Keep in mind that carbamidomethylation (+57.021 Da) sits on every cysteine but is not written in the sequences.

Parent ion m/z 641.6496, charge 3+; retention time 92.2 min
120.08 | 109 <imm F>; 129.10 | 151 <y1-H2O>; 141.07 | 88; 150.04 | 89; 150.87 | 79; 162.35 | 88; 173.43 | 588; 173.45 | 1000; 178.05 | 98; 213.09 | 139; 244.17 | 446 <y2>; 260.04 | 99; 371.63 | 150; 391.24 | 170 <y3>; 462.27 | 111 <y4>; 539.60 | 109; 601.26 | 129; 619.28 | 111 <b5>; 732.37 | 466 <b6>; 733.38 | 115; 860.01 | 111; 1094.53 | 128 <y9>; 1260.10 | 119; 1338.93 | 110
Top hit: KMEETIPDQQNFAFPK (very likely)
Theoretical neutral mass: 1921.9244 Da; Precursor mass error: +1.3 ppm; Share of listed intensity explained: 35%; Cleavages seen: 6 of 15; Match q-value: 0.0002; Source protein: Meiosis-specific coiled-coil domain-containing protein MEIOC (Meioc, A2AG06); Residues: 386-401; Protein's organism: Mus musculus; Observed mass: 1921.927 Da

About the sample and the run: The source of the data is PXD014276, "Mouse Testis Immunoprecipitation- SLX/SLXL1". The sample under study is from Mus musculus. Recorded for this sample: material: testis lysate; treatment: SLX/SLXL1 antibody immunoprecipitation. The protease used was trypsin. Ions fragmented via HCD.